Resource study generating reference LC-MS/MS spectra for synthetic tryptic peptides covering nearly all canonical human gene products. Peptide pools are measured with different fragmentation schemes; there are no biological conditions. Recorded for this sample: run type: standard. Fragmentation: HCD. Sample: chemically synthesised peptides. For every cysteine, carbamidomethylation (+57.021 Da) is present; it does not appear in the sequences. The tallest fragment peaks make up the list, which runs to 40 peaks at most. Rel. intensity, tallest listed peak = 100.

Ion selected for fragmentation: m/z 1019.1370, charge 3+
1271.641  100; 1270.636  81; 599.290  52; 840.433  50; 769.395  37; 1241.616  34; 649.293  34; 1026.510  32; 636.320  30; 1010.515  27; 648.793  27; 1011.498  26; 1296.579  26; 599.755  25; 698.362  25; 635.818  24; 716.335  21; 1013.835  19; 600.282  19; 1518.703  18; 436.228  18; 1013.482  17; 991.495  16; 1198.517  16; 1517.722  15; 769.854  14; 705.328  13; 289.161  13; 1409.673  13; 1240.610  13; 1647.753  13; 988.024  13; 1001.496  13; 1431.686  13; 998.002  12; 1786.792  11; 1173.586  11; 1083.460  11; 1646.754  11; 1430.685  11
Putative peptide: YEEAKEDFANVIESCPFWAAVYFNR - 0.99
Modified residues: only the fixed ones; Chemical formula: C141H195N33O42S; Calculated mass: 3054.3858 Da; Mass error: +1.1 ppm; Share of listed intensity explained: 71%
Peaks accounted for:
289.161  y2
436.228  y3
599.290  y4
635.818  y10++
636.320  y10++ 13C
648.793  b11++
649.293  b11++ 13C
698.362  y5
705.328  b12++
769.395  y6
769.854  b13++
840.433  y7
1013.482  y17-H2O++
1026.510  y8
1083.460  b9
1173.586  y9
1270.636  y10
1271.641  y10 13C
1296.579  b11
1409.673  b12
1430.685  y11
1431.686  y11 13C
1517.722  y12
1646.754  y13
1647.753  y13 13C